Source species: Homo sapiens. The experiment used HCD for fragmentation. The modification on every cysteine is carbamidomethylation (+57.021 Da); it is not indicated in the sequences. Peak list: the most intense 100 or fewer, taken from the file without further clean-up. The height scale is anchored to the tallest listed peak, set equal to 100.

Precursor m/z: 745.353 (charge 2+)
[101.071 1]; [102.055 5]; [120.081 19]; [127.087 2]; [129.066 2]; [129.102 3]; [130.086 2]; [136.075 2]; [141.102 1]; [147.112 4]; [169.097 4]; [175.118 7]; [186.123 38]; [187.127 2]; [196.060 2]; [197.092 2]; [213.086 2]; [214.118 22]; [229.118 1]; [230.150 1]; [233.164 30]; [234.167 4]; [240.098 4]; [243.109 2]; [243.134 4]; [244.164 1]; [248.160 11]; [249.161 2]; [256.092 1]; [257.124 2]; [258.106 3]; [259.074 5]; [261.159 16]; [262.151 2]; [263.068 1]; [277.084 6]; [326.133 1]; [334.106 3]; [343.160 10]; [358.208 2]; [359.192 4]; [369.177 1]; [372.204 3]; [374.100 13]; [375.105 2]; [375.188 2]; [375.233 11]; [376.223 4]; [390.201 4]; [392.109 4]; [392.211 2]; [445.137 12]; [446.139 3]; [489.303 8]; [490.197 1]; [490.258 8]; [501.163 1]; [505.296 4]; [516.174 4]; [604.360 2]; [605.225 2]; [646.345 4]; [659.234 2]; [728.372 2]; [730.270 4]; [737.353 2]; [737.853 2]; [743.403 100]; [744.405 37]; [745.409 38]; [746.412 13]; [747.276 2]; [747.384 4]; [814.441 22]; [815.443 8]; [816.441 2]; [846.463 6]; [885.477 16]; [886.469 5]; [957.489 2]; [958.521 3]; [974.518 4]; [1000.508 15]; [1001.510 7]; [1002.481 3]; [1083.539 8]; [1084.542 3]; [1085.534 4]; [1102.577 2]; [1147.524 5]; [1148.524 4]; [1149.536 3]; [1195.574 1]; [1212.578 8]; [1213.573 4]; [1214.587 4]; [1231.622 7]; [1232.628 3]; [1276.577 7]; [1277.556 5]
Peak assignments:
y1 +R: 175.118
y2 +S: 262.151
y3 +L: 375.233
y4 +D: 490.258
y6 +GV: 646.345
y7 +P: 743.403
y7(2+): 372.204
y8 +A: 814.441
y9 +A: 885.477
y10 +D: 1000.508
y11 +M(+15.99): 1147.524
y12 +E: 1276.577
b2 +NV: 214.118
b3 +E: 343.160
b4 +M(+15.99): 490.197
b5 +D: 605.225
y3-17: 358.208
y11-64: 1083.539
y12-64: 1212.578
b2-17: 197.092
b3-17: 326.133
b6-17: 659.234
b7-17: 730.270
a2: 186.123
internal AP-28: 141.102
internal AP: 169.097
internal VE: 229.118
internal DAA: 258.106
internal EM(+15.99)-18: 259.074
internal M(+15.99)D: 263.068
internal EM(+15.99): 277.084
internal M(+15.99)DA: 334.106
internal PGVD: 369.177
internal EM(+15.99)D-18: 374.100
internal EM(+15.99)D: 392.109
Imm-E: 102.055
a2 isotope: 187.127
internal EM(+15.99)D-18 isotope: 375.105
y7 isotope: 744.405
y8 isotope: 815.443
y8 2nd isotope: 816.441
y10 isotope: 1001.510
y11-64 isotope: 1084.542
y11 isotope: 1148.524
y11 2nd isotope: 1149.536
y12-64 isotope: 1213.573
Leading candidate: NVEM(+15.99)DAAPGVDLSR - secure, 99%
Chemical formula: C60H100N18O24S
Calculated mass: 1488.6879 Da
Explained intensity: 60%
Backbone bonds with an ion: 11 of 13
Observed mass: 1488.691 Da
Stretches of unproven order: N1-V2, G9-V10